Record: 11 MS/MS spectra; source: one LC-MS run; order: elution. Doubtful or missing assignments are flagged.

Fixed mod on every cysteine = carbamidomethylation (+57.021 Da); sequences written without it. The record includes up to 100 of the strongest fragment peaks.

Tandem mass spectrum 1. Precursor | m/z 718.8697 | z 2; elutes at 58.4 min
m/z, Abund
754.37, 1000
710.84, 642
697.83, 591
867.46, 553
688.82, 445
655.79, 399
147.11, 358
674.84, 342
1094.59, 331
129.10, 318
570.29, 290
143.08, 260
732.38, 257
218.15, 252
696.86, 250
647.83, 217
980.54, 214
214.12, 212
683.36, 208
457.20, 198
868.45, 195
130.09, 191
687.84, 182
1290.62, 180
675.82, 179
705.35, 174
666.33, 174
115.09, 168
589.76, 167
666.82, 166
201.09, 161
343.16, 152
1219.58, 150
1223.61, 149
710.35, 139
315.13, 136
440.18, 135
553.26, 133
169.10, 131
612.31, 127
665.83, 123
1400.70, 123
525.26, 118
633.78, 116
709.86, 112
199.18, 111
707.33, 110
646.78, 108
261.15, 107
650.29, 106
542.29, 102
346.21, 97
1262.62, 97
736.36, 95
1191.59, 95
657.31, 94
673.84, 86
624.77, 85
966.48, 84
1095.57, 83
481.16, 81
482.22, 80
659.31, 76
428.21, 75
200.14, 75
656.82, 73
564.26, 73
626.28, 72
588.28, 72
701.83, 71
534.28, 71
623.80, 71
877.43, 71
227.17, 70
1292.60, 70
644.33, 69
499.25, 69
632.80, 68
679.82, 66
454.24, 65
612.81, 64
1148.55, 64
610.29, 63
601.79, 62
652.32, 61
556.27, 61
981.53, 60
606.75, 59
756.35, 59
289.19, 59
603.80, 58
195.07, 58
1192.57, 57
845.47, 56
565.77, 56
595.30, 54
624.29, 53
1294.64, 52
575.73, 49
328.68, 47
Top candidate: no peptide assigned

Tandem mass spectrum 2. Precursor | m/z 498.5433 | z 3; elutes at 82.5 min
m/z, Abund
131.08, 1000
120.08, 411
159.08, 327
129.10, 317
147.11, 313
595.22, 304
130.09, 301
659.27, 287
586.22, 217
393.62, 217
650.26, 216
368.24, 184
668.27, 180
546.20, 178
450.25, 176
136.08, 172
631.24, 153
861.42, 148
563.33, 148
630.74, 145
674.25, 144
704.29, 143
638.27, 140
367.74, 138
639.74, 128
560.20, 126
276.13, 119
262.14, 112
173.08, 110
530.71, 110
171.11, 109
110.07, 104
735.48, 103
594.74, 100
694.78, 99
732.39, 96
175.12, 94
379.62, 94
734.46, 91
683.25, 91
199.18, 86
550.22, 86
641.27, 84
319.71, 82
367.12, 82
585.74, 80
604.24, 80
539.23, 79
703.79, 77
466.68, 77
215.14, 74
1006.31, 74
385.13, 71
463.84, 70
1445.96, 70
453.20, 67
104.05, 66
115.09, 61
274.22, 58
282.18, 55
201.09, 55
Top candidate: SAEEAMEYGLIDK and a calcium ion in place of two protons (+37.947 Da), position not fixed by the fragments
Certainty: high
Could also be: none found
Protein match: ATP-dependent Clp protease proteolytic subunit (clpP, A0ABM5M1A6)
Organism: Bacillus atrophaeus
Interpreted peaks:
m/z 147.11: y1
m/z 262.14: y2
m/z 539.23: y9^2+
m/z 668.27: y11^2+
m/z 703.79: y12^2+
m/z 159.08: b2
m/z 1006.31: b9
m/z 129.10: y1-H2O
m/z 130.09: y1-NH3
m/z 594.74: y10-H2O^2+
m/z 659.27: y11-H2O^2+
m/z 694.78: y12-H2O^2+
m/z 131.08: a2
m/z 104.05: imm M
m/z 136.08: imm Y

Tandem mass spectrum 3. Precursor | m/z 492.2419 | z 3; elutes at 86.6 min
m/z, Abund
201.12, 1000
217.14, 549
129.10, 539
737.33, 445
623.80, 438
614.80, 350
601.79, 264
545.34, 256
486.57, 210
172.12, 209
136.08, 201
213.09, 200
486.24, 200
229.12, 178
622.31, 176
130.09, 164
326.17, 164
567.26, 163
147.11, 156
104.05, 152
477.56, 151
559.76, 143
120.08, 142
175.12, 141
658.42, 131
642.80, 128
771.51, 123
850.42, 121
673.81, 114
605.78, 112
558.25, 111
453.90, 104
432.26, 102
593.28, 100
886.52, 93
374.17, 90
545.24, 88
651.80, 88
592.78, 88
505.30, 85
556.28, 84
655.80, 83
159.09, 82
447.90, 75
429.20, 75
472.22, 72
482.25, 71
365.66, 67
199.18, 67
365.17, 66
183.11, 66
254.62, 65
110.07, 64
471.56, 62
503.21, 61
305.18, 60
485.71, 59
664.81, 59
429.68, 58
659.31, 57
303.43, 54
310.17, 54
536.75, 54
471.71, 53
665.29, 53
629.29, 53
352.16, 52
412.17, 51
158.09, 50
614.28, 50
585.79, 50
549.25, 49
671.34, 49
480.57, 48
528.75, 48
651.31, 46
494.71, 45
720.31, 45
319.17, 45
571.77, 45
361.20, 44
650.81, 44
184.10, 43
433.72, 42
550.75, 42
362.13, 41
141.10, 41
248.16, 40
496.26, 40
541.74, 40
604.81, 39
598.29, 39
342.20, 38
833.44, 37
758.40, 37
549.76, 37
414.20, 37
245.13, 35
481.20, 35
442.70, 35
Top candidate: DLLKEEGFSLGTK, carrying a calcium ion in place of two protons (+37.947 Da) at an undetermined site
Certainty: high
Could also be: none found
Protein match: Stage V sporulation protein AD (BATR1942_09985, A0ABM5LYG5)
Organism: Bacillus atrophaeus
Interpreted peaks:
m/z 147.11: y1
m/z 248.16: y2
m/z 305.18: y3
m/z 505.30: y5
m/z 503.21: y9^2+
m/z 567.26: y10^2+
m/z 623.80: y11^2+
m/z 453.90: y12^3+
m/z 229.12: b2
m/z 342.20: b3
m/z 412.17: b7^2+
m/z 485.71: b8^2+
m/z 614.28: b11^2+
m/z 664.81: b12^2+
m/z 129.10: y1-H2O
m/z 130.09: y1-NH3
m/z 558.25: y10-H2O^2+
m/z 614.80: y11-H2O^2+
m/z 671.34: y12-H2O^2+
m/z 655.80: b12-H2O^2+
m/z 201.12: a2
m/z 486.24: parent-H2O^3+
m/z 486.57: parent-NH3^3+
m/z 120.08: imm F

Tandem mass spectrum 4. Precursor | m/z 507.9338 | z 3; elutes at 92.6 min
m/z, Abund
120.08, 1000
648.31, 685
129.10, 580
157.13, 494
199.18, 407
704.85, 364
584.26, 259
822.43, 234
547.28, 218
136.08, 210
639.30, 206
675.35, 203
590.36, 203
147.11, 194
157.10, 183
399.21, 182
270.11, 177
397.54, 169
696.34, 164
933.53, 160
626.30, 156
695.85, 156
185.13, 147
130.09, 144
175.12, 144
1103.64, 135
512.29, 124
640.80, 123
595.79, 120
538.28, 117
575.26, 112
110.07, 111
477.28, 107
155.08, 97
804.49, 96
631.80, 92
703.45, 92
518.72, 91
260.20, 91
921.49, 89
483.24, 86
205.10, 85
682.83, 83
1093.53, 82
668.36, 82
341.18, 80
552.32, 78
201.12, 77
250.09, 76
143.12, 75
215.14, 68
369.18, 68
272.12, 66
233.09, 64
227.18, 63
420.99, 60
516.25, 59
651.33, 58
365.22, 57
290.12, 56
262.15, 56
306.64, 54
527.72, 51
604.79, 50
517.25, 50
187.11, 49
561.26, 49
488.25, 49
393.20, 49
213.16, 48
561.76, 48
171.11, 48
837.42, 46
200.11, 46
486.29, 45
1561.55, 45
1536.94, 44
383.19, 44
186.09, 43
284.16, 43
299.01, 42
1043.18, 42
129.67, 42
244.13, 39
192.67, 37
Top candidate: IISDQATVGLPELK and a calcium ion in place of two protons (+37.947 Da), position not fixed by the fragments
Certainty: low
Could also be: none found
Interpreted peaks:
m/z 147.11: y1
m/z 260.20: y2
m/z 547.28: y10^2+
m/z 604.79: y11^2+
m/z 648.31: y12^2+
m/z 704.85: y13^2+
m/z 227.18: b2
m/z 129.10: y1-H2O
m/z 130.09: y1-NH3
m/z 538.28: y10-H2O^2+
m/z 595.79: y11-H2O^2+
m/z 639.30: y12-H2O^2+
m/z 695.85: y13-H2O^2+
m/z 696.34: y13-NH3^2+
m/z 199.18: a2

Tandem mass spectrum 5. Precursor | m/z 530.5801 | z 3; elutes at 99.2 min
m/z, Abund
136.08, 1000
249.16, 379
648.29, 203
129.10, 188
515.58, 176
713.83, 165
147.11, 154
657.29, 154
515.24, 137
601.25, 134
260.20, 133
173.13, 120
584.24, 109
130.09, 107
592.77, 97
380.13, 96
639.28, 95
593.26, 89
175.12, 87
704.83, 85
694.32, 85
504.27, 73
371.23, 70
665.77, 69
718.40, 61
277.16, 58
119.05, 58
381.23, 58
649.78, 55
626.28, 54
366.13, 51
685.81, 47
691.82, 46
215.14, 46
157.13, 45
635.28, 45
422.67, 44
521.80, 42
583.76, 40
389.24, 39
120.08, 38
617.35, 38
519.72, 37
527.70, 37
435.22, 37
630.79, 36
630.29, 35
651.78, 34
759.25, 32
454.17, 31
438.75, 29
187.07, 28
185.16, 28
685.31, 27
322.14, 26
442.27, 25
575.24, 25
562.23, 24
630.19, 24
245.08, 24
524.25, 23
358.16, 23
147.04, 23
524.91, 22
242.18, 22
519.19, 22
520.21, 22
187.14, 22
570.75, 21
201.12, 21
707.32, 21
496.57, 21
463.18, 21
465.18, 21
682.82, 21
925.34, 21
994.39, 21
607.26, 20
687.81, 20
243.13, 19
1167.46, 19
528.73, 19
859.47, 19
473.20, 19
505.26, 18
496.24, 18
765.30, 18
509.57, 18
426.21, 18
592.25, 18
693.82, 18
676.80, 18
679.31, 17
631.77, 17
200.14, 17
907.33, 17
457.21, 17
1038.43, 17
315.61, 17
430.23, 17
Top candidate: YLEGEEITIDELK with a calcium ion in place of two protons (+37.947 Da) (unlocalised)
Certainty: high
Could also be: none found
Protein match: Elongation factor G (fusA, A0ABN3ZF15)
Organism: Bacillus atrophaeus
Interpreted peaks:
m/z 147.11: y1
m/z 260.20: y2
m/z 389.24: y3
m/z 504.27: y4
m/z 617.35: y5
m/z 718.40: y6
m/z 592.77: y10^2+
m/z 657.29: y11^2+
m/z 713.83: y12^2+
m/z 277.16: b2
m/z 592.25: b5
m/z 759.25: b6
m/z 129.10: y1-H2O
m/z 130.09: y1-NH3
m/z 242.18: y2-H2O
m/z 371.23: y3-H2O
m/z 583.76: y10-H2O^2+
m/z 648.29: y11-H2O^2+
m/z 704.83: y12-H2O^2+
m/z 249.16: a2
m/z 524.91: parent-NH3^3+
m/z 187.07: internal EG
m/z 187.14: internal IT-CO
m/z 215.14: internal IT
m/z 243.13: internal LE
m/z 245.08: internal DE
m/z 358.16: internal IDE
m/z 136.08: imm Y

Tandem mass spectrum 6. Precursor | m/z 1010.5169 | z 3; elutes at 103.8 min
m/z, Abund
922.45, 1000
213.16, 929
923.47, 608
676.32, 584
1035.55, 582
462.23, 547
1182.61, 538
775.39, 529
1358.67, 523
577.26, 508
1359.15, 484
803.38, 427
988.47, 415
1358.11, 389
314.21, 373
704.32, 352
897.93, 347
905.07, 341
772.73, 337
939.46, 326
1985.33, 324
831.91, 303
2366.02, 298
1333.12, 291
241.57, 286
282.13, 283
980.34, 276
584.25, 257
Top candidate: VLTPGKEYEVKNETEEFLFVVDNSNK at M+1
Certainty: high
Could also be: none found
Protein match: YozC (BATR1942_08320, A0ABN3ZDR6)
Organism: Bacillus atrophaeus
Interpreted peaks:
m/z 462.23: y4
m/z 577.26: y5
m/z 676.32: y6
m/z 775.39: y7
m/z 1035.55: y9
m/z 1182.61: y10
m/z 939.46: y24^3+
m/z 213.16: b2
m/z 314.21: b3
m/z 988.47: b17-H2O^2+
m/z 704.32: internal PGKEYE

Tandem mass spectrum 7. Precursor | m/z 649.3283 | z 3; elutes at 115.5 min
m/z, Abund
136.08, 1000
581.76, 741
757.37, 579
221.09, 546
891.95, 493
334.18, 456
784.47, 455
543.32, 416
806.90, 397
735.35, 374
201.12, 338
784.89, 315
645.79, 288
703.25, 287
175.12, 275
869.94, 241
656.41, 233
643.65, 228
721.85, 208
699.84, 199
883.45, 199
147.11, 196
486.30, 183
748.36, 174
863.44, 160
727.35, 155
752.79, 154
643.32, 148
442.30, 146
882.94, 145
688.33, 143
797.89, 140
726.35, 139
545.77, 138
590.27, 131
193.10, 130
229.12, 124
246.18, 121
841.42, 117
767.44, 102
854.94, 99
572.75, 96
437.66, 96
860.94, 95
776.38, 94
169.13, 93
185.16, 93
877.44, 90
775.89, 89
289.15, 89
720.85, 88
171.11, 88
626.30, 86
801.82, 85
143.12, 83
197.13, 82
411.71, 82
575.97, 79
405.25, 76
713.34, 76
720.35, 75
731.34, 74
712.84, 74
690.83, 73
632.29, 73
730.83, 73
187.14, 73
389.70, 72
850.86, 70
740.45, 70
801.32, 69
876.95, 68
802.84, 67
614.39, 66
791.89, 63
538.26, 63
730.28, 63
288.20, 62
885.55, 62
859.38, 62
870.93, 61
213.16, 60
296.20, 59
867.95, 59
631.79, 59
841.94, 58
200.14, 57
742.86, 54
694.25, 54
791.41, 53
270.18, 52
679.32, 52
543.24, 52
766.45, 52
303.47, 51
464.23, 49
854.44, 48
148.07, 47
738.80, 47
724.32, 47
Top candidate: YGLVAFASSLDQIGPITR plus a calcium ion in place of two protons (+37.947 Da), site not determined
Certainty: high
Could also be: none found
Protein match: Glutamyl-tRNA(Gln) amidotransferase subunit A (gatA, A0ABM5LTF3)
Organism: Bacillus atrophaeus
Interpreted peaks:
m/z 175.12: y1
m/z 486.30: y4
m/z 543.32: y5
m/z 656.41: y6
m/z 784.47: y7
m/z 721.85: y13^2+
m/z 757.37: y14^2+
m/z 806.90: y15^2+
m/z 863.44: y16^2+
m/z 575.97: y16^3+
m/z 891.95: y17^2+
m/z 221.09: b2
m/z 334.18: b3
m/z 767.44: y7-NH3
m/z 712.84: y13-H2O^2+
m/z 713.34: y13-NH3^2+
m/z 748.36: y14-H2O^2+
m/z 797.89: y15-H2O^2+
m/z 854.44: y16-H2O^2+
m/z 854.94: y16-NH3^2+
m/z 882.94: y17-H2O^2+
m/z 791.41: b8-H2O
m/z 193.10: a2
m/z 643.32: parent-H2O^3+
m/z 643.65: parent-NH3^3+
m/z 143.12: internal GL-CO
m/z 171.11: internal GL
m/z 185.16: internal LV-CO
m/z 201.12: internal SL
m/z 213.16: internal LV
m/z 270.18: internal GLV
m/z 136.08: imm Y
m/z 883.45: y17-H2O^2+ 13C

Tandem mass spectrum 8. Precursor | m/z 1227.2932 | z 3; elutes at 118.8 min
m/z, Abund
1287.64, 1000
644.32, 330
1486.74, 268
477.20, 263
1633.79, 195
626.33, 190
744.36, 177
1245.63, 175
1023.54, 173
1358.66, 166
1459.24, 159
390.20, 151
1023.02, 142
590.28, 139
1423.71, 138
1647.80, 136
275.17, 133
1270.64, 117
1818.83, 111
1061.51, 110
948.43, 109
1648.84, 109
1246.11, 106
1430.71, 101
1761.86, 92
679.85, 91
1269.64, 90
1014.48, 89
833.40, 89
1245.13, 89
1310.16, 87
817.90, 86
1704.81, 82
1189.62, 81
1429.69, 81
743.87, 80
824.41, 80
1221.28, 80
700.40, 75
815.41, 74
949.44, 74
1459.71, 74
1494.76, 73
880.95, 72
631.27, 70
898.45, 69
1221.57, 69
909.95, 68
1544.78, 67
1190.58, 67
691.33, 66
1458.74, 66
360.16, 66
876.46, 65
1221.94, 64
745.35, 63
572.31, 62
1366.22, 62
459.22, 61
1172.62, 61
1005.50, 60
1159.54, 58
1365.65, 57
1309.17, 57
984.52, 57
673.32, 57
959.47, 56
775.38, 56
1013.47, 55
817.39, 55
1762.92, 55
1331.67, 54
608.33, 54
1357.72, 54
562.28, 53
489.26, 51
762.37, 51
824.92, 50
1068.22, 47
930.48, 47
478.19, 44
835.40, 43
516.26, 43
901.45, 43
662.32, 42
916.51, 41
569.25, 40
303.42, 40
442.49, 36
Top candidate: DVFDLTAADIKPFDVIVNAFGAAPGQEHLHVDAGK at M+2
Certainty: very high
Could also be: none found
Protein match: Oxidoreductase (BATR1942_16265, A0ABM5M227)
Organism: Bacillus atrophaeus
Interpreted peaks:
m/z 275.17: y3
m/z 390.20: y4
m/z 489.26: y5
m/z 626.33: y6
m/z 876.46: y8
m/z 1005.50: y9
m/z 1190.58: y11
m/z 1287.64: y12
m/z 644.32: y12^2+
m/z 1358.66: y13
m/z 679.85: y13^2+
m/z 1429.69: y14
m/z 1486.74: y15
m/z 743.87: y15^2+
m/z 1633.79: y16
m/z 817.39: y16^2+
m/z 1704.81: y17
m/z 909.95: y18^2+
m/z 959.47: y19^2+
m/z 1245.13: y24^2+
m/z 1309.17: y25^2+
m/z 1458.74: y28^2+
m/z 1544.78: y30^2+
m/z 477.20: b4
m/z 590.28: b5
m/z 691.33: b6
m/z 762.37: b7
m/z 833.40: b8
m/z 948.43: b9
m/z 1061.51: b10
m/z 1189.62: b11
m/z 1647.80: b15
m/z 824.41: b15^2+
m/z 880.95: b16^2+
m/z 930.48: b17^2+
m/z 1023.02: b19^2+
m/z 1270.64: y12-NH3
m/z 901.45: y18-NH3^2+
m/z 673.32: b6-H2O
m/z 744.36: b7-H2O
m/z 1269.64: b12-NH3
m/z 815.41: b15-H2O^2+
m/z 562.28: a5
m/z 360.16: internal PFD
m/z 459.22: internal PFDV
m/z 572.31: internal PFDVI
m/z 662.32: internal PGQEHL
m/z 1245.63: y24^2+ 13C
m/z 1430.71: y14 13C
m/z 1459.24: y28^2+ 13C

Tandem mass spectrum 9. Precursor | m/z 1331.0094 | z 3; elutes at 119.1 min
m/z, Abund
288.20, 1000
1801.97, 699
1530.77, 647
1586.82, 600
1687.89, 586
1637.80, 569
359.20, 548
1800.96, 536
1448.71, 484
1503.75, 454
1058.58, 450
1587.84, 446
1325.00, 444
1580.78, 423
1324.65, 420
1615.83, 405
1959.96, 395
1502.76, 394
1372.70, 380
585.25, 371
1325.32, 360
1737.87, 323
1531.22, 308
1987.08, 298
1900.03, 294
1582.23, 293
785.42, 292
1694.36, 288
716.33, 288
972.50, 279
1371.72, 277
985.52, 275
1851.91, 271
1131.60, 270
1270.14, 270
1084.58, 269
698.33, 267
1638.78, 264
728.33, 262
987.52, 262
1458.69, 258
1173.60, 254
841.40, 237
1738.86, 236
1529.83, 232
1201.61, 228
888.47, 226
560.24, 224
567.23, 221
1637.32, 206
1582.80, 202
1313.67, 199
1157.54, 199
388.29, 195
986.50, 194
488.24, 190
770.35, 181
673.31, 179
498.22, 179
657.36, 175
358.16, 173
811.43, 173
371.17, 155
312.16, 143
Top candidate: EGTDLSIITYGAMVHESLKAAEELEKDGISAEVVDLR at M+2
Certainty: low
Could also be: none found
Interpreted peaks:
m/z 288.20: y2
m/z 888.47: y8
m/z 1058.58: y10
m/z 1173.60: y11
m/z 972.50: y18^2+
m/z 1448.71: y27^2+
m/z 1580.78: y29^2+
m/z 1637.32: y30^2+
m/z 716.33: b7
m/z 1084.58: y20-NH3^2+
m/z 498.22: b5-H2O
m/z 585.25: b6-H2O
m/z 698.33: b7-H2O
m/z 811.43: b8-H2O
m/z 1324.65: parent-NH3^3+

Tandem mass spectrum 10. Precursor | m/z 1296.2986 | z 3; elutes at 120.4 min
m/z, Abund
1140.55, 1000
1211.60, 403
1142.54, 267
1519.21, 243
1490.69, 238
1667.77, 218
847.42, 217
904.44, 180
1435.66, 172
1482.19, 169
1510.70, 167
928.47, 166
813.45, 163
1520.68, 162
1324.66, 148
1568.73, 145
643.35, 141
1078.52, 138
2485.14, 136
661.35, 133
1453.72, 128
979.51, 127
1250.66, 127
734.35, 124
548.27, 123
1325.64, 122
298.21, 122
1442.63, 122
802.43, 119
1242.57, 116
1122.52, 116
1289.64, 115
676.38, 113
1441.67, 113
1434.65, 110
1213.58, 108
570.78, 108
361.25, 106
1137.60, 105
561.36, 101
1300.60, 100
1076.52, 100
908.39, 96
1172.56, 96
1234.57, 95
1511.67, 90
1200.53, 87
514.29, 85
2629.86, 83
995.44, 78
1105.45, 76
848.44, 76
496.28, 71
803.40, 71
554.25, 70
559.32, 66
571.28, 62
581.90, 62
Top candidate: ALLTDFWGPGLNDGPYEQEIVDELAPDDHDTVLTK at M+3
Certainty: high
Could also be: none found
Protein match: isochorismatase (BATR1942_13805, A0ABM5M0K0)
Organism: Bacillus atrophaeus
Interpreted peaks:
m/z 361.25: y3
m/z 561.36: y5
m/z 676.38: y6
m/z 813.45: y7
m/z 928.47: y8
m/z 1140.55: y10
m/z 570.78: y10^2+
m/z 1211.60: y11
m/z 1324.66: y12
m/z 1453.72: y13
m/z 1568.73: y14
m/z 1490.69: y27^2+
m/z 1519.21: y28^2+
m/z 298.21: b3
m/z 514.29: b5
m/z 661.35: b6
m/z 847.42: b7
m/z 904.44: b8
m/z 1482.19: y27-NH3^2+
m/z 1510.70: y28-NH3^2+
m/z 496.28: b5-H2O
m/z 643.35: b6-H2O
m/z 1289.64: parent-NH3^3+

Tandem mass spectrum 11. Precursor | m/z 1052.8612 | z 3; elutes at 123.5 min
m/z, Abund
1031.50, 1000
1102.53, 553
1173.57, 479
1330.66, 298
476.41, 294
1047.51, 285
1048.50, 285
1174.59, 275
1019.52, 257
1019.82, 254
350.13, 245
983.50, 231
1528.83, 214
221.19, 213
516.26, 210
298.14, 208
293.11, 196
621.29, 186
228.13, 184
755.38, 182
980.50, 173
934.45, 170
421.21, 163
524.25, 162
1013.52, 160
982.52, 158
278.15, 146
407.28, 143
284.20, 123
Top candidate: VLLPM[+15.9949]INEAVYCIYEGVAAPEAIDEVMK at M+3
Certainty: low
Could also be: none found
Interpreted peaks:
m/z 278.15: y2
m/z 621.29: y5
m/z 934.45: y8
m/z 1031.50: y9
m/z 516.26: y9^2+
m/z 1102.53: y10
m/z 1173.57: y11
m/z 980.50: b9-NH3
m/z 228.13: internal GVA
m/z 298.14: internal APE
m/z 350.13: internal YEG

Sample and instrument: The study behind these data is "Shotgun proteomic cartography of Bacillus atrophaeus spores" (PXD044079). The biological material was derived from Bacillus atrophaeus ATCC 9372. Experimental condition: strain: ATCC 9372; material: spores; extract: SDS-PAGE single band, trypsin digest. The peptides come from proteins digested with trypsin. Acquisition was done on Q Exactive HF.